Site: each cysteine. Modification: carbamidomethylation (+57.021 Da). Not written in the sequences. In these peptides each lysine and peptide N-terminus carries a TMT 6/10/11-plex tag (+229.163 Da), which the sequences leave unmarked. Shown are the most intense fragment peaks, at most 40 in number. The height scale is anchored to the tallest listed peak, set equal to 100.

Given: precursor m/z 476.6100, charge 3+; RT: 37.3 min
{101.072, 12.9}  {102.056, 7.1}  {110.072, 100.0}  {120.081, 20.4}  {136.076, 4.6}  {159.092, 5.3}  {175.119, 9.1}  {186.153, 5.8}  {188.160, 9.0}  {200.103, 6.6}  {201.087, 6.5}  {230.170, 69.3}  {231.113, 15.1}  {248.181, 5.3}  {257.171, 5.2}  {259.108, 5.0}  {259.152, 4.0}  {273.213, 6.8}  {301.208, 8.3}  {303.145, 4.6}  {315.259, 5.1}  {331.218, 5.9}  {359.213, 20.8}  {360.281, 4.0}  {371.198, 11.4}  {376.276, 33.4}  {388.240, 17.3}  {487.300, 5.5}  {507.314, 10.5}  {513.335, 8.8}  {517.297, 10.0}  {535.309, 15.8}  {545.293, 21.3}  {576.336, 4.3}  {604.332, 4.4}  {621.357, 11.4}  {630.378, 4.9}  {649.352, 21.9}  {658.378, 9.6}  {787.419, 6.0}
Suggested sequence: EWLEQHK
Estimated probability: 99%
Chemical formula: C60[13C]8H104N14[15N]2O17 | Theoretical neutral mass: 1426.7974 Da | Precursor mass error: +7.5 ppm | Matched intensity: 62% | Bonds covered: 6 of 6 | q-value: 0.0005 | Protein: ADP-ribose glycohydrolase MACROD1 (Macrod1, Q922B1) | Protein positions: 287-293 | Species: Mus musculus | Order not shown by the fragments: none
Explained peaks:
{101.072, 12.9} [imm Q]  {102.056, 7.1} [imm E]  {110.072, 100.0} [imm H]  {120.081, 20.4} [unassigned]  {136.076, 4.6} [unassigned]  {159.092, 5.3} [imm W]  {175.119, 9.1} [unassigned]  {186.153, 5.8} [unassigned]  {188.160, 9.0} [unassigned]  {200.103, 6.6} [unassigned]  {201.087, 6.5} [unassigned]  {230.170, 69.3} [whole tag]  {231.113, 15.1} [unassigned]  {248.181, 5.3} [unassigned]  {257.171, 5.2} [y2 2+]  {259.108, 5.0} [unassigned]  {259.152, 4.0} [unassigned]  {273.213, 6.8} [unassigned]  {301.208, 8.3} [unassigned]  {303.145, 4.6} [unassigned]  {315.259, 5.1} [unassigned]  {331.218, 5.9} [a1]  {359.213, 20.8} [b1]  {360.281, 4.0} [unassigned]  {371.198, 11.4} [unassigned]  {376.276, 33.4} [y1]  {388.240, 17.3} [unassigned]  {487.300, 5.5} [unassigned]  {507.314, 10.5} [unassigned]  {513.335, 8.8} [y2]  {517.297, 10.0} [a2]  {535.309, 15.8} [y6 2+]  {545.293, 21.3} [b2]  {576.336, 4.3} [unassigned]  {604.332, 4.4} [unassigned]  {621.357, 11.4} [unassigned]  {630.378, 4.9} [a3]  {649.352, 21.9} [unassigned]  {658.378, 9.6} [b3]  {787.419, 6.0} [b4]

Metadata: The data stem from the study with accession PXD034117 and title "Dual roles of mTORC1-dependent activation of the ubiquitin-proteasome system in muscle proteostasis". Organism of origin: Mus musculus. Proteomics of mouse muscle with chronic mTORC1 stimulation through muscle-specific Tsc1 deletion, with or without PKB/Akt stimulation, compared with controls. The study tests how mTORC1 drives ubiquitin-proteasome system stimulation and muscle atrophy. Recorded for this sample: material: skeletal muscle. Enzyme: trypsin. Tandem mass spectra were obtained on Q Exactive HF.